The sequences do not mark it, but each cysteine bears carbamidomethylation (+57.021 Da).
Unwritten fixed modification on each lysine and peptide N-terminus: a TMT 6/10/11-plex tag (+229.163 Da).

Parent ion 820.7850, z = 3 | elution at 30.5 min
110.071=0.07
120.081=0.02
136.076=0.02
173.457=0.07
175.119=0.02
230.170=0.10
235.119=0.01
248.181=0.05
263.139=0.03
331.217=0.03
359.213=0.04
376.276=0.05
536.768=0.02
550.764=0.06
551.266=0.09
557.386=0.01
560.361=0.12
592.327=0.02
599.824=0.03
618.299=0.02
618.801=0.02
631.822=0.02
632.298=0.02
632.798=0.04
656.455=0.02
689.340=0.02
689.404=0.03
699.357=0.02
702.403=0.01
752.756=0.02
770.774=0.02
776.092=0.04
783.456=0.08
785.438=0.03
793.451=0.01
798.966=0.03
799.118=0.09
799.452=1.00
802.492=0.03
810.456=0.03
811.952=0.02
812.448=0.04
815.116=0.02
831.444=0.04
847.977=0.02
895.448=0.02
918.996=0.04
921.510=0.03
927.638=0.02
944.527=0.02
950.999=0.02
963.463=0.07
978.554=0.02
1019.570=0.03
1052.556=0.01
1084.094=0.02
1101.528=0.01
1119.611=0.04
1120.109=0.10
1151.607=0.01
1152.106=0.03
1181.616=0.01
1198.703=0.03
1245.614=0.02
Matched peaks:
ion	m/z
Imm-F	120.081
tag ion	230.170
a1	331.217
b1	359.213
y1	376.276
y3	560.361
b9^2	631.822
y4	689.404
b4-CH4SO	702.403
y12^2	783.456
prec-CH4SO^3	799.452
y5	802.492
prec-NH3^3	815.116
b5-CH4SO	831.444
y13^2	847.977
b5	895.448
y14^2	921.510
b14^2	950.999
y8	1198.703
b9-NH3	1245.614
Proposed sequence: EM[+15.9949]LFEGGPRPWILEPSK (confidence 99%)
Monoisotopic mass: 2459.3288 Da
Intensity explained: 55%
Protein's organism: Homo sapiens
Observed mass: 2459.333 Da
Order not fixed by the main ion series: M2-L3, G6-R9, P10-I12, P15-S16

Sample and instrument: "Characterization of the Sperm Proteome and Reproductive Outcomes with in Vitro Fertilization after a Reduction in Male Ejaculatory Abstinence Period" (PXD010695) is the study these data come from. The analysed material came from Homo sapiens. Sample conditions: material: sperm from semen; clinical group: normal. Protease: trypsin. The fragmentation method was HCD, and the measurements were made on Orbitrap Fusion.